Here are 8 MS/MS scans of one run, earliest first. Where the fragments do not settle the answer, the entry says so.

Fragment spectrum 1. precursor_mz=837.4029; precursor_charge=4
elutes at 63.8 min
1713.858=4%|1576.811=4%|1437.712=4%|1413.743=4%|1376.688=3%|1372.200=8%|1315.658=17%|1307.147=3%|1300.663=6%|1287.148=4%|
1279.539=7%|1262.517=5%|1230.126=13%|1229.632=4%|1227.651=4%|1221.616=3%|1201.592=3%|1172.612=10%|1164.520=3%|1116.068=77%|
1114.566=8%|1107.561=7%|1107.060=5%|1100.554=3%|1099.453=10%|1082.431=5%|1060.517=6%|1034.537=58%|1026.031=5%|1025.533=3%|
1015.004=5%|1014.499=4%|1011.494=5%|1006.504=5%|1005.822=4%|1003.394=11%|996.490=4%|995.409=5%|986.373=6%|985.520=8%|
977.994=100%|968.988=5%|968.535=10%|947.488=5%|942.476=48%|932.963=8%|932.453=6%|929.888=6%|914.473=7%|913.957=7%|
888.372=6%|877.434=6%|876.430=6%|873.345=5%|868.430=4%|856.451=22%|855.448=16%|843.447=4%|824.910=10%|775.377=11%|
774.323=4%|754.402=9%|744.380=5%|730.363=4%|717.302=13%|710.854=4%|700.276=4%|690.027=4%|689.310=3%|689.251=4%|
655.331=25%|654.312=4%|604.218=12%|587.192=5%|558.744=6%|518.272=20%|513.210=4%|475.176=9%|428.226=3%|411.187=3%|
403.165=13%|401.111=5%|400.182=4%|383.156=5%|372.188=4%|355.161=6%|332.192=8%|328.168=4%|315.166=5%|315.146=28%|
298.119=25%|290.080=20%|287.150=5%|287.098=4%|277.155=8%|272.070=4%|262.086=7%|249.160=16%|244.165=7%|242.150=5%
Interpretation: WQC(cam)ELGNN(deam)LYIAGDMLRDEVLTVHWQGK
How sure: 70%
Close rivals: WQC(cam)ELGN(deam)NLYIAGDMLRDEVLTVHWQGK [25%]
The site of the modification is ambiguous.
Peak annotations (first sequence): 242.150 [int. IAG]; 249.160 [int. LY-CO]; 262.086 [int. C(cam)E-CO]; 272.070 [int. C(cam)E-H2O]; 277.155 [int. LY]; 287.098 [int. GNN(deam)]; 287.150 [a2+]; 290.080 [int. C(cam)E]; 298.119 [b2-NH3+]; 315.146 [b2+]; 315.166 [y3-NH3+]; 328.168 [y5++]; 332.192 [y3+]; 400.182 [int. LGNN(deam)]; 403.165 [int. C(cam)EL]; 428.226 [y7++]; 475.176 [b3+]; 518.272 [y4+]; 587.192 [b4-NH3+]; 604.218 [b4+]; 655.331 [y5+]; 689.310 [a5+]; 690.027 [y18+++]; 700.276 [b5-NH3+]; 717.302 [b5+]; 744.380 [y19+++]; 754.402 [y6+]; 774.323 [b6+]; 855.448 [y7+]; 856.451 [y14++]; 877.434 [y23+++]; 888.372 [b7+]; 913.957 [y15++]; 942.476 [y16++]; 968.535 [y8+]; 968.988 [y17-H2O++]; 977.994 [y17++]; 986.373 [b8-NH3+]; 1003.394 [b8+]; 1011.494 [y26+++]; 1025.533 [y18-H2O++]; 1026.031 [y18-NH3++]; 1034.537 [y18++]; 1099.453 [b9-NH3+]; 1107.060 [y19-H2O++]; 1107.561 [y19-NH3++]; 1116.068 [y19++]; 1172.612 [y20++]; 1221.616 [y21-NH3++]; 1230.126 [y21++]; 1262.517 [b10-NH3+]; 1279.539 [b10+]; 1287.148 [y22++]; 1307.147 [y23-NH3++]; 1315.658 [y23++]; 1372.200 [y24++]

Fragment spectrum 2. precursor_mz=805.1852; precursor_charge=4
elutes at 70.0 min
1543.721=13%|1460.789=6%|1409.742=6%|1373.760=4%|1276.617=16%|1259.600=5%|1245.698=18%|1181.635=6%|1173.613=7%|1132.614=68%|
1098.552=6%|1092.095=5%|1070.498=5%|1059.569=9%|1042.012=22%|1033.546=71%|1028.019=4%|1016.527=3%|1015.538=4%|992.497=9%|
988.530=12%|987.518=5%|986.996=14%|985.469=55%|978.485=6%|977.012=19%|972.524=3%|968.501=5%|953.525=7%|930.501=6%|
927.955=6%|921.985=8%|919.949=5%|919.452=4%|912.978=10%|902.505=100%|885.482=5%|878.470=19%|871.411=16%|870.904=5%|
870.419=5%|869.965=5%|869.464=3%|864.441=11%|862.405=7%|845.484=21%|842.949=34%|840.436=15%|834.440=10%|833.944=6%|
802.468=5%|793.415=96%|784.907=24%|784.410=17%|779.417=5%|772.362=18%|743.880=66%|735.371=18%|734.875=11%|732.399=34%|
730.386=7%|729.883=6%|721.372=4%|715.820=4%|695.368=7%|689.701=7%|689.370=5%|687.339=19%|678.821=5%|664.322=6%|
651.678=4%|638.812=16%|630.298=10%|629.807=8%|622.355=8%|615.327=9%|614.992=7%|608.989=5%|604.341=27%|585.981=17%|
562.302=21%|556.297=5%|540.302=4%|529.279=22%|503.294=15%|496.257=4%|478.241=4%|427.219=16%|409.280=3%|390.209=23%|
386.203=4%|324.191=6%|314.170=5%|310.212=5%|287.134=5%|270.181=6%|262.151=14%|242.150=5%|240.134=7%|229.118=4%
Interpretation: QTHGARPWGGIDPIVVASQIVMGLQTIQSR picked at isotope +2
How sure: 99%
Close rivals: none found
Modified residues: none | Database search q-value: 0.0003
Peak annotations: 229.118 [int. ID]; 242.150 [int. QI]; 262.151 [y2+]; 270.181 [int. VVA]; 287.134 [int. ASQ]; 310.212 [int. PIV]; 386.203 [int. VASQ]; 390.209 [y3+]; 409.280 [int. PIVV]; 496.257 [b14+++]; 503.294 [y4+]; 529.279 [b15+++]; 562.302 [b16+++]; 585.981 [b17+++]; 604.341 [y5+]; 614.992 [b18+++]; 615.327 [b18+++ isotope]; 629.807 [b12-H2O++]; 630.298 [b12-NH3++]; 638.812 [b12++]; 678.821 [b13-NH3++]; 687.339 [b13++]; 695.368 [b20+++]; 732.399 [y6+]; 734.875 [b14-H2O++]; 735.371 [b14-NH3++]; 743.880 [b14++]; 784.410 [b15-H2O++]; 784.907 [b15-NH3++]; 793.415 [b15++]; 833.944 [b16-H2O++]; 834.440 [b16-NH3++]; 842.949 [b16++]; 845.484 [y7+]; 869.464 [b17-H2O++]; 869.965 [b17-H2O++ isotope]; 878.470 [b17++]; 885.482 [y8-NH3+]; 902.505 [y8+]; 912.978 [b18-H2O++]; 921.985 [b18++]; 977.012 [b19-H2O++]; 1015.538 [y9-H2O+]; 1016.527 [y9-NH3+]; 1033.546 [y9+]; 1092.095 [b21++]; 1132.614 [y10+]; 1245.698 [y11+]; 1259.600 [b12-NH3+]; 1276.617 [b12+]; 1373.760 [y12+]; 1460.789 [y13+]

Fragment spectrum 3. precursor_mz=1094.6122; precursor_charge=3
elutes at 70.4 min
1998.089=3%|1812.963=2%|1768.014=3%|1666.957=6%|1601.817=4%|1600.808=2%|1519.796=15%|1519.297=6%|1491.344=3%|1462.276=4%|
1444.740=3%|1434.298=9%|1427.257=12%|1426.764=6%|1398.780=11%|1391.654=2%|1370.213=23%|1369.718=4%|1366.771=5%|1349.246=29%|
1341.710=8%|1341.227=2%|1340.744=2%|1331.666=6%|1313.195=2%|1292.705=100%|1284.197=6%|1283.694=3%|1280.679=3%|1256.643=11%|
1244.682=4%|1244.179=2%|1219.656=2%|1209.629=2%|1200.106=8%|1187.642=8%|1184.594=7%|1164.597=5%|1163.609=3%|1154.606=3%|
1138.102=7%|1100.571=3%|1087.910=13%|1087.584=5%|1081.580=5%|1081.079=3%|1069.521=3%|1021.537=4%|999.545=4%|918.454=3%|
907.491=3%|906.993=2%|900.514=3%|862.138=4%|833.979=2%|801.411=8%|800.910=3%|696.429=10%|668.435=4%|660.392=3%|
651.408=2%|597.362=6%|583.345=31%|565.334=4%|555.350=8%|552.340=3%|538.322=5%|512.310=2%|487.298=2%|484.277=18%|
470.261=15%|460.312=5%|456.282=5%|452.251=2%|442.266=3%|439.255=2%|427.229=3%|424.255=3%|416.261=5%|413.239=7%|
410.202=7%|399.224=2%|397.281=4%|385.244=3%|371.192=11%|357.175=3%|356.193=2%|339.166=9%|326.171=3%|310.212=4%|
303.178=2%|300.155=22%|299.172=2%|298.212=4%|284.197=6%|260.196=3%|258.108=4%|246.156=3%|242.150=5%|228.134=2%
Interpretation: GEIIAVLPIVNYTETPQAGLRAEAIAESLLK picked at isotope +2
How sure: 99%
Close rivals: none found
Modified residues: none | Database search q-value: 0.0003
Peak annotations: 242.150 [int. AGL]; 260.196 [y2+]; 284.197 [int. IAV]; 298.212 [int. IIA]; 300.155 [b3+]; 310.212 [int. VLP]; 385.244 [a4+]; 397.281 [int. IIAV]; 413.239 [b4+]; 424.255 [int. PIVN]; 456.282 [a5+]; 460.312 [y4+]; 484.277 [b5+]; 555.350 [a6+]; 565.334 [b6-H2O+]; 583.345 [b6+]; 660.392 [y6+]; 668.435 [a7+]; 696.429 [b7+]; 833.979 [y16++]; 999.545 [y19++]; 1081.079 [y20++]; 1081.580 [y20++ isotope]; 1138.102 [y21++]; 1187.642 [y22++]; 1244.179 [y23++]; 1244.682 [y23++ isotope]; 1283.694 [y24-H2O++]; 1284.197 [y24-NH3++]; 1292.705 [y24++]; 1340.744 [y25-NH3++]; 1349.246 [y25++]; 1366.771 [b13-NH3+]; 1398.780 [y26++]; 1434.298 [y27++]; 1666.957 [y16+]; 1998.089 [y19+]

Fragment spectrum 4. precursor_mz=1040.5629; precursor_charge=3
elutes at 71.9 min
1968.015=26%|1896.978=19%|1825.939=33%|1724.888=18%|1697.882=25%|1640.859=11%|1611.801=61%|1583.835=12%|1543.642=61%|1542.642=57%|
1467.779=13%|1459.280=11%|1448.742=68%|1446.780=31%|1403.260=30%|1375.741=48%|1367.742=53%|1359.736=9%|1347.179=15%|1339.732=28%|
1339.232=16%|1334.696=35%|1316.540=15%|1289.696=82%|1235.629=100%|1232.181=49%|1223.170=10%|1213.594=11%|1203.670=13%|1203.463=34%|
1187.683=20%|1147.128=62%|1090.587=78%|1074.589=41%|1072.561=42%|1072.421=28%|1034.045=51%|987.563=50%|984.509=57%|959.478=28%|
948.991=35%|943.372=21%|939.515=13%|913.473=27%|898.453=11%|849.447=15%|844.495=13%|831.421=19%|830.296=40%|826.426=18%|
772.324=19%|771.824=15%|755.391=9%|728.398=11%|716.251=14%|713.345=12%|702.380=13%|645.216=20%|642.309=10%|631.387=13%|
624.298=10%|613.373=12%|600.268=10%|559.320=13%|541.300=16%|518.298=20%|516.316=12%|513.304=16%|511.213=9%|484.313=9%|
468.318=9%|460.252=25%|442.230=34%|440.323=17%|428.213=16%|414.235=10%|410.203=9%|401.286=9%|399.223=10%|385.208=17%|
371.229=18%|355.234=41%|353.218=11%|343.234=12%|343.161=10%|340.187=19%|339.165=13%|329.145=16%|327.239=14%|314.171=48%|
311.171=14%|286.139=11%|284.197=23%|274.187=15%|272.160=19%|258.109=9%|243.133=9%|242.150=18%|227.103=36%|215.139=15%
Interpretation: AIEAGVDGLILVAAGAGGHAGMLSPFALVGEVR picked at isotope +1
How sure: 99%
Close rivals: none found
Modified residues: none | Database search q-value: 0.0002
Peak annotations: 215.139 [int. IE-CO]; 242.150 [int. VAA]; 243.133 [int. IE]; 258.109 [int. EAG]; 274.187 [y2+]; 284.197 [int. GLI]; 286.139 [int. DGL]; 314.171 [b3+]; 329.145 [int. GVDG]; 343.161 [int. AGVD]; 355.234 [int. LVAA]; 385.208 [b4+]; 399.223 [int. DGLI]; 414.235 [a5+]; 442.230 [b5+]; 460.252 [y4+]; 513.304 [a6+]; 541.300 [b6+]; 559.320 [y5+]; 713.345 [b8+]; 826.426 [b9+]; 849.447 [y17++]; 913.473 [y19++]; 939.515 [b10+]; 948.991 [y20++]; 984.509 [y21++]; 987.563 [y9+]; 1034.045 [y22++]; 1074.589 [y10+]; 1090.587 [y23++]; 1147.128 [y24++]; 1187.683 [y11+]; 1203.670 [y25++]; 1223.170 [y26-H2O++]; 1232.181 [y26++]; 1289.696 [y27++]; 1339.232 [y28++]; 1339.732 [y28++ isotope]; 1367.742 [y29++]; 1375.741 [y13+]; 1403.260 [y30++]; 1446.780 [y14+]; 1459.280 [y31-NH3++]; 1467.779 [y31++]; 1583.835 [y15+]; 1640.859 [y16+]; 1697.882 [y17+]; 1825.939 [y19+]; 1896.978 [y20+]; 1968.015 [y21+]

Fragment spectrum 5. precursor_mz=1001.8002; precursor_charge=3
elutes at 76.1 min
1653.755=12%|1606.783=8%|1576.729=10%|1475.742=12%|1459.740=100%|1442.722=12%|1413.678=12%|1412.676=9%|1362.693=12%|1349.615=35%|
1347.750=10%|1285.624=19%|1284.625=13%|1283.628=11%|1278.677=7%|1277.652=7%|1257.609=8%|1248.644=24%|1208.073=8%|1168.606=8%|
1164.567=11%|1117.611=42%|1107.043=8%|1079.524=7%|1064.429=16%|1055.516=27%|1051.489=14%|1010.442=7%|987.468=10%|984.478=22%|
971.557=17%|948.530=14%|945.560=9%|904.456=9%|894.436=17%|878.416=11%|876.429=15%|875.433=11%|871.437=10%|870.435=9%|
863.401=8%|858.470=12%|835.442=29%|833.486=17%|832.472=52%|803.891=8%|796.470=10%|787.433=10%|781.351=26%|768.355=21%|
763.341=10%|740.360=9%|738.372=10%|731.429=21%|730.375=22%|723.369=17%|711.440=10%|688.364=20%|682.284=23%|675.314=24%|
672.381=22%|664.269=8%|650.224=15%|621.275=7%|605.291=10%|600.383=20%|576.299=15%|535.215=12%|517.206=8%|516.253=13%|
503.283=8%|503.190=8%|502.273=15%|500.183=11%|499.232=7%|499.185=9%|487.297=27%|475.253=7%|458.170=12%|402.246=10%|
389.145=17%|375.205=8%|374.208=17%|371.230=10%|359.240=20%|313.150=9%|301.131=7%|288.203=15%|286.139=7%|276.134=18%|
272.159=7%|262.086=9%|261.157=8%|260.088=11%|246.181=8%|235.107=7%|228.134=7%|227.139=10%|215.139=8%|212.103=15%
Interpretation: DGSFQFVISDWNM(ox)PNMDGLTMLQAIR picked at isotope +1
How sure: 99%
Close rivals: none found
Modified residues: oxidation on M13 | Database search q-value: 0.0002
Peak annotations: 260.088 [b3+]; 272.159 [int. GLT]; 286.139 [int. DGL]; 288.203 [y2+]; 359.240 [y3+]; 375.205 [int. QFV]; 389.145 [b4-H2O+]; 458.170 [int. PNMD]; 487.297 [y4+]; 503.190 [int. SDWN]; 517.206 [b5-H2O+]; 535.215 [b5+]; 600.383 [y5+]; 664.269 [b6-H2O+]; 682.284 [b6+]; 730.375 [y13++]; 731.429 [y6+]; 763.341 [b7-H2O+]; 781.351 [b7+]; 803.891 [y14++]; 832.472 [y7+]; 876.429 [b8-H2O+]; 894.436 [b8+]; 945.560 [y8+]; 1117.611 [y10+]; 1248.644 [y11+]; 1362.693 [y12+]; 1442.722 [y13-NH3+]; 1459.740 [y13+]; 1606.783 [y14+]

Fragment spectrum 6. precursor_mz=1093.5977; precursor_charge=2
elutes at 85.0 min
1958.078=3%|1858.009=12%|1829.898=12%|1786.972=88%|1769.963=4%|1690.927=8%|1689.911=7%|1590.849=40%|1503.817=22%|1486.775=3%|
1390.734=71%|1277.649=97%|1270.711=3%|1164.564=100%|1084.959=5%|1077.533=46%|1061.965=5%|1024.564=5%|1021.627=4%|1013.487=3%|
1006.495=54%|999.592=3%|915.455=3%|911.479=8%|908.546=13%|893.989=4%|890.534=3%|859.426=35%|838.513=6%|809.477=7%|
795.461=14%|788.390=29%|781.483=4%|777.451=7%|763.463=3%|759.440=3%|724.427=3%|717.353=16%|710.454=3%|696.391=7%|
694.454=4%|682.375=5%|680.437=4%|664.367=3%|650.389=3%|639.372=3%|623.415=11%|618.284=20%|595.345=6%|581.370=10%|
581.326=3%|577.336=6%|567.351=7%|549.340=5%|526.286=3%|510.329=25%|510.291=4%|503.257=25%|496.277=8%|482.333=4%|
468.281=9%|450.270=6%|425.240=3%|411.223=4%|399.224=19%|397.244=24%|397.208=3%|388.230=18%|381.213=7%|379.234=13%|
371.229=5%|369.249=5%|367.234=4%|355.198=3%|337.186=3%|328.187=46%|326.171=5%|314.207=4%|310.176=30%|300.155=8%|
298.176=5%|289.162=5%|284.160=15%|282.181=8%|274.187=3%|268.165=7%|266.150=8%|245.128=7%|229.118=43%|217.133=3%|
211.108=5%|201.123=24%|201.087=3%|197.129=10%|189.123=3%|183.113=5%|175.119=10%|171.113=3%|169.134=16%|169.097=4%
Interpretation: EVVAPVSLIISAFAAVDDVNR picked at isotope +1
How sure: 99%
Close rivals: none found
Modified residues: none | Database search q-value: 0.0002
Peak annotations: 169.097 [int. AP]; 169.134 [int. PV-CO]; 171.113 [int. VA]; 175.119 [y1+]; 197.129 [int. PV]; 201.123 [a2+]; 211.108 [b2-H2O+]; 229.118 [b2+]; 266.150 [int. PVS-H2O]; 268.165 [int. VAP]; 284.160 [int. PVS]; 289.162 [y2+]; 310.176 [b3-H2O+]; 314.207 [int. SLI]; 328.187 [b3+]; 355.198 [int. APVS]; 367.234 [int. VVAP]; 371.229 [a4+]; 381.213 [b4-H2O+]; 388.230 [y3+]; 397.244 [int. PVSL]; 399.224 [b4+]; 468.281 [a5+]; 496.277 [b5+]; 503.257 [y4+]; 510.329 [int. PVSLI]; 567.351 [a6+]; 577.336 [b6-H2O+]; 595.345 [b6+]; 618.284 [y5+]; 623.415 [int. PVSLII]; 664.367 [b7-H2O+]; 682.375 [b7+]; 717.353 [y6+]; 777.451 [b8-H2O+]; 788.390 [y7+]; 795.461 [b8+]; 859.426 [y8+]; 890.534 [b9-H2O+]; 893.989 [y17++]; 908.546 [b9+]; 1006.495 [y9+]; 1021.627 [b10+]; 1077.533 [y10+]; 1164.564 [y11+]; 1277.649 [y12+]; 1390.734 [y13+]; 1503.817 [y14+]; 1590.849 [y15+]; 1689.911 [y16+]; 1690.927 [y16+ isotope]; 1786.972 [y17+]; 1858.009 [y18+]

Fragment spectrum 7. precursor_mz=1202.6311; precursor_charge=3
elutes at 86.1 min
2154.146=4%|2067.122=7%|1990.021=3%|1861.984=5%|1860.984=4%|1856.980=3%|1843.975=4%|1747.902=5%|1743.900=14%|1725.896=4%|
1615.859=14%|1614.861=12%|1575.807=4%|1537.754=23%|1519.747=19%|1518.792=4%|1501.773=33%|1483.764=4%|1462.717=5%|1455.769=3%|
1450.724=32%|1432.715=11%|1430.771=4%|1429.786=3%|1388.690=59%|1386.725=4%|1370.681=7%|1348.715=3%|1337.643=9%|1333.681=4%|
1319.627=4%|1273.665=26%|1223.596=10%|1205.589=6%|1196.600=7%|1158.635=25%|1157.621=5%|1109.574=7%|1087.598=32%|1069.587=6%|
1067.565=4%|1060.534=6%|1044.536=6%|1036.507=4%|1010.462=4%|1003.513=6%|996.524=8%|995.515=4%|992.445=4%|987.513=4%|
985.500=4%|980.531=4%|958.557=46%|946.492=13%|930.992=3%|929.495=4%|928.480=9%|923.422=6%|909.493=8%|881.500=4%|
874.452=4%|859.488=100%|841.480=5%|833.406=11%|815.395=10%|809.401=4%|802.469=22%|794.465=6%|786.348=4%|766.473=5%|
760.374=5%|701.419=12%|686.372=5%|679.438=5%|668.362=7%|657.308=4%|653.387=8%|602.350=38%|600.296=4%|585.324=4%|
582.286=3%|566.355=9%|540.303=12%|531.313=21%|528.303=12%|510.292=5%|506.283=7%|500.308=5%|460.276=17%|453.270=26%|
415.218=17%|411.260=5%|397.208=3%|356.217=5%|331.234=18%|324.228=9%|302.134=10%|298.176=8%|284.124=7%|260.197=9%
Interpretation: ATELLGTM(ox)LGGYNISPLIELLDDAEVGTVAAEALK picked at isotope +2
How sure: 99%
Close rivals: none found
Modified residues: oxidation on M8 | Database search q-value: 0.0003
Peak annotations: 260.197 [y2+]; 284.124 [b3-H2O+]; 298.176 [int. ISP]; 302.134 [b3+]; 324.228 [int. PLI]; 331.234 [y3+]; 356.217 [int. ELL]; 397.208 [b4-H2O+]; 411.260 [int. ISPL]; 415.218 [b4+]; 453.270 [int. PLIE]; 460.276 [y4+]; 500.308 [a5+]; 510.292 [b5-H2O+]; 528.303 [b5+]; 531.313 [y5+]; 566.355 [int. PLIEL]; 585.324 [b6+]; 602.350 [y6+]; 668.362 [b7-H2O+]; 679.438 [int. PLIELL]; 686.372 [b7+]; 701.419 [y7+]; 802.469 [y8+]; 815.395 [b8-H2O+]; 833.406 [b8+]; 841.480 [y9-H2O+]; 859.488 [y9+]; 928.480 [b9-H2O+]; 946.492 [b9+]; 958.557 [y10+]; 985.500 [b10-H2O+]; 1003.513 [b10+]; 1060.534 [b11+]; 1069.587 [y11-H2O+]; 1087.598 [y11+]; 1158.635 [y12+]; 1205.589 [b12-H2O+]; 1223.596 [b12+]; 1273.665 [y13+]; 1319.627 [b13-H2O+]; 1337.643 [b13+]; 1370.681 [y14-H2O+]; 1386.725 [b14-CH4SO+]; 1388.690 [y14+]; 1432.715 [b14-H2O+]; 1450.724 [b14+]; 1483.764 [y15-H2O+]; 1501.773 [y15+]; 1519.747 [b15-H2O+]; 1537.754 [b15+]; 1614.861 [y16+]; 1615.859 [y16+ isotope]; 1725.896 [y17-H2O+]; 1743.900 [y17+]; 1747.902 [b17+]; 1856.980 [y18+]; 1860.984 [b18+]; 1861.984 [b18+ isotope]; 1990.021 [b19+]; 2067.122 [y20+]; 2154.146 [y21+]

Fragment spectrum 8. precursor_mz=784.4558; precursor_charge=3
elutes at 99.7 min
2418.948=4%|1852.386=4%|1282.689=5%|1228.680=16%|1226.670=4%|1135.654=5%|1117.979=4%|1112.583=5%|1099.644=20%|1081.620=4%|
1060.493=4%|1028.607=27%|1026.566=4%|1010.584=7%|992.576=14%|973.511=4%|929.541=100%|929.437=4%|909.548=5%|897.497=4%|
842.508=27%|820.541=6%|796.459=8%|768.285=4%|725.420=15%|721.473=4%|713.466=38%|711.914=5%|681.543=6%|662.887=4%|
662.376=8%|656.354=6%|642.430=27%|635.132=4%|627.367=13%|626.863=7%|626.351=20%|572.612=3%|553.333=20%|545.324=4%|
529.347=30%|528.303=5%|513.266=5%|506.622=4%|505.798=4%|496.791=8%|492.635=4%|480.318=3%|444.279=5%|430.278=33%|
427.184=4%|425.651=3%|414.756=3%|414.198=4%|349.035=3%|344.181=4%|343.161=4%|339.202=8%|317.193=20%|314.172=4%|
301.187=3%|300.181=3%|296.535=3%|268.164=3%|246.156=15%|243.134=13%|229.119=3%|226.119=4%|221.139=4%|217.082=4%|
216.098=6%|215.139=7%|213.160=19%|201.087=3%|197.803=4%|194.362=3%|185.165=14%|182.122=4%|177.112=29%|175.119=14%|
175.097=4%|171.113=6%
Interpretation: VAN(deam)QVIVALTIEAVSEALVLAAR
How sure: 90%
Close rivals: VANQ(deam)VIVALTIEAVSEALVLAAR [5%]
The site of the modification is ambiguous.
Modified residues: deamidation on N3 | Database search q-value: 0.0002
Peak annotations (first sequence): 171.113 [b2+]; 175.119 [y1+]; 185.165 [int. VI-CO]; 201.087 [int. EA]; 213.160 [int. VI]; 215.139 [int. LT]; 217.082 [int. SE]; 243.134 [int. IE]; 246.156 [y2+]; 314.172 [int. IEA]; 317.193 [y3+]; 343.161 [int. N(deam)QV]; 344.181 [int. TIE]; 414.198 [b4+]; 430.278 [y4+]; 505.798 [y10-H2O++]; 513.266 [b5+]; 529.347 [y5+]; 626.351 [b6+]; 642.430 [y6+]; 713.466 [y7+]; 725.420 [b7+]; 796.459 [b8+]; 842.508 [y8+]; 909.548 [b9+]; 929.541 [y9+]; 992.576 [b10-H2O+]; 1010.584 [b10+]; 1028.607 [y10+]; 1099.644 [y11+]; 1228.680 [y12+]

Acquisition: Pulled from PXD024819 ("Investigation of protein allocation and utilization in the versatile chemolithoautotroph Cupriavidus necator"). Sample organism: Cupriavidus necator H16. Sample details: strain: H16 (DSM 428); genome: GCA_000009285.2; material: whole cells; setting: chemostat steady state; medium: minimal medium, ammonium limitation (fructose carbon source); dilution rate: 0.20 per hour. Digest: trypsin. Fragmentation by HCD; spectra measured on Q Exactive HF.